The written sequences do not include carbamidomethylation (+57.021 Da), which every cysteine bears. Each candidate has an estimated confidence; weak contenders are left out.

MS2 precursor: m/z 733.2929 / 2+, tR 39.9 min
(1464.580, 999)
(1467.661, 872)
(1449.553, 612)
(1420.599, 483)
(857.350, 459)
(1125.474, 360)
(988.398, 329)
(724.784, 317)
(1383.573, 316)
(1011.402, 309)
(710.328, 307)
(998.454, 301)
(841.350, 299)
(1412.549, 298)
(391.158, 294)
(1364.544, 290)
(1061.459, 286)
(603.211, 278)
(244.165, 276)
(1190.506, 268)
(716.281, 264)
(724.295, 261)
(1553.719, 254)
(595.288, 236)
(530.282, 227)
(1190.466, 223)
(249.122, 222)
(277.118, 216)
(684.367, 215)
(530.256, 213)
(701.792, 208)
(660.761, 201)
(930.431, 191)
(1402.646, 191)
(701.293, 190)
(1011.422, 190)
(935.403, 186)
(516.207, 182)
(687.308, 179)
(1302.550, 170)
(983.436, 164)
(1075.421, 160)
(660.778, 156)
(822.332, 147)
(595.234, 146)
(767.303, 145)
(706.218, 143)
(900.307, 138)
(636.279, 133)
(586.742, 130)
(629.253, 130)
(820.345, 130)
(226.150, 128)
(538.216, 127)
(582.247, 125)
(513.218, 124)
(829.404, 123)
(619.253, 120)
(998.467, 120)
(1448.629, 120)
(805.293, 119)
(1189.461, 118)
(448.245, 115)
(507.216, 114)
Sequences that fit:
1) FENSMM(+15.99)DM(+15.99)GFPK [weak, 60%]
2) FENSM(+15.99)MDM(+15.99)GFPK [weak, 40%]
Annotated peaks, assuming the first: 857.350 [y7]; 988.398 [y8]; 724.784 [precursor-NH3++]; 391.158 [b3]; 244.165 [y2]; 724.295 [precursor-H2O++]; 595.288 [y5]; 249.122 [a2]; 277.118 [b2]; 701.792 [precursor-CH4SO++ iso1]; 701.293 [precursor-CH4SO++]; 1011.422 [y9-CH4SO]; 1075.421 [y9]; 595.234 [y10++]; 538.216 [y9++]; 1189.461 [y10]

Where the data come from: Protease: trypsin. Measured on timsTOF Pro.